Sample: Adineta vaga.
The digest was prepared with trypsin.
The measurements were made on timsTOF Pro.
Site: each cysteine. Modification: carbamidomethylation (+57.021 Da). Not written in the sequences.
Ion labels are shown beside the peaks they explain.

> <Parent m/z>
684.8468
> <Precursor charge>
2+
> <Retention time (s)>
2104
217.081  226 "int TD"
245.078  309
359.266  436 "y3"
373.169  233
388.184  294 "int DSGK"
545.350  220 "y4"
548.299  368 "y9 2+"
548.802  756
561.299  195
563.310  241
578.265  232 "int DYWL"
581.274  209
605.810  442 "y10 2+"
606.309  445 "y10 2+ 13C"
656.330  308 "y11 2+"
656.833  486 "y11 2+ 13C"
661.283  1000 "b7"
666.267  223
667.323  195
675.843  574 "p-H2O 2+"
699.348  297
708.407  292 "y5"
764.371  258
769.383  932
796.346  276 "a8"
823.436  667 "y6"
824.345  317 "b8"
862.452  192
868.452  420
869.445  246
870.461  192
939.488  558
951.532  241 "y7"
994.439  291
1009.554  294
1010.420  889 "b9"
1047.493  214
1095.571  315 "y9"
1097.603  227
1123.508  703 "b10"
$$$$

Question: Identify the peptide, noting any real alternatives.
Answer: GTDSGKDYWLVK
Confidence: secure, 99%

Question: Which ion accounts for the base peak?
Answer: m/z: 661.283 | Ion: b7 | Description: the first 7 residues (GTDSGKD), charge 1+